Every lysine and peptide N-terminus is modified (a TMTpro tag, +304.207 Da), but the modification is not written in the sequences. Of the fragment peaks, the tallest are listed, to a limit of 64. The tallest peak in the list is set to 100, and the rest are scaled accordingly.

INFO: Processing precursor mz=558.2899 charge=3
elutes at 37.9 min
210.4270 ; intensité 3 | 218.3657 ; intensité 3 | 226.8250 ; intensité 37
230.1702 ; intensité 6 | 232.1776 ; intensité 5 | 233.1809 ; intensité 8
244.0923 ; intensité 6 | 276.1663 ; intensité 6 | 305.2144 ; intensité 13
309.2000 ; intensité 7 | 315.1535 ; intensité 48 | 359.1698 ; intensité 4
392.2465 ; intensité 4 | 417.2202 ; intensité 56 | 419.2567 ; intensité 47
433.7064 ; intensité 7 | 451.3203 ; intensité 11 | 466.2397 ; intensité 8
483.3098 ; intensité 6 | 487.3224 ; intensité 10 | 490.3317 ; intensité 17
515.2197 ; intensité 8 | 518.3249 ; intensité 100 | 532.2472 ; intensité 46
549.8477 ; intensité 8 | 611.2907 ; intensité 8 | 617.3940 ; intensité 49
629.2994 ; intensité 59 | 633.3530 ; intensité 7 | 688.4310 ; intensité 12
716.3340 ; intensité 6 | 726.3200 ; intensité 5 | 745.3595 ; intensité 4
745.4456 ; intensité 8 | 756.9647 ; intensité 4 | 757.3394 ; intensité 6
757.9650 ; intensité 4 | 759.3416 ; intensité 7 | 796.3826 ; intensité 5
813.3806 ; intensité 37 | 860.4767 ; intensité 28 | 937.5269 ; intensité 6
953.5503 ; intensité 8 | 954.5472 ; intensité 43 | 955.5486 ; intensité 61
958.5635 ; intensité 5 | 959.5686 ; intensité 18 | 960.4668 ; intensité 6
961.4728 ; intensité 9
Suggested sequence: NVVAGDPSPDGQGR - near certain
Modified residues: only the fixed ones
Elemental formula: C63[13C]7H114N20[15N]2O25
Calculated mass: 1671.8501 Da
Precursor mass error: -1.3 ppm
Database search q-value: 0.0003
Residues the ladder does not order: G11-R14
Peak identities: 518.3249: b2; 629.2994: y6; 417.2202: y4; 617.3940: b3; 315.1535: y6++; 419.2567: b1; 532.2472: y5; 813.3806: y8; 860.4767: b6; 490.3317: a2; 305.2144: whole tag; 688.4310: b4; 515.2197: y5-NH3; 745.4456: b5; 611.2907: y6-H2O; 716.3340: y7; 244.0923: int(AGD)

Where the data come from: Peptides were produced with trypsin as the protease. Mass spectrometer used: Orbitrap Fusion Lumos.